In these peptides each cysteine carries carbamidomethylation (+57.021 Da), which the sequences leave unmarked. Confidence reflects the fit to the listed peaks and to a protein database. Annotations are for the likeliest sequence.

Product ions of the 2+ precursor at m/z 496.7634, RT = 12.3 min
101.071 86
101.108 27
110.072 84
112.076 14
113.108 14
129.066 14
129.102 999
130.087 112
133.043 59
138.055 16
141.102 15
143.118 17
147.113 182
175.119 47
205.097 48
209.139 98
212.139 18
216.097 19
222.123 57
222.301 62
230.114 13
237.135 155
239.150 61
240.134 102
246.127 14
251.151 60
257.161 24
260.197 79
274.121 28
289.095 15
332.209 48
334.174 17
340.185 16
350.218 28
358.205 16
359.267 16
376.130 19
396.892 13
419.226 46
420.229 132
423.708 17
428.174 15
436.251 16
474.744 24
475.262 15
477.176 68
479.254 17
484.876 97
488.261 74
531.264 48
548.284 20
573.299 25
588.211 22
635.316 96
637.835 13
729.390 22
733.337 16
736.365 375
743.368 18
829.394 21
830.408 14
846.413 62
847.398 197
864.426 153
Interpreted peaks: 129.10: y1-H2O; 736.37: y6; 847.40: y7-NH3; 147.11: y1; 864.43: y7; 420.23: y3; 130.09: y1-NH3; 240.13: b2-NH3; 635.32: y5; 101.07: Imm-Q; 260.20: y2; 477.18: int. TSQC; 846.41: b7; 239.15: b2-H2O; 133.04: Imm-C(cam); 531.26: y4-NH3; 274.12: int. CL; 101.11: a1; 573.30: b5; 257.16: b2; 829.39: b7-NH3; 548.28: y4; 376.13: int. SQC; 216.10: int. SQ; 423.71: b7^2; 358.21: b3; 733.34: b6; 289.10: int. QC; 246.13: int. CL-CO; 230.11: int. QT
Likeliest peptide: KQTSQCLK (0.99)
Molecular formula: C40H73N13O14S
Mass error: +0.2 ppm
Explained intensity: 71%
Bond coverage: 7 of 7
Species: Homo sapiens
Order taken from the database: none

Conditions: This sample is of Homo sapiens origin. The sample: material: liver tissue; method: LC-MS/MS, Q Exactive HF. The proteins underwent trypsin digestion. Fragmentation method: HCD.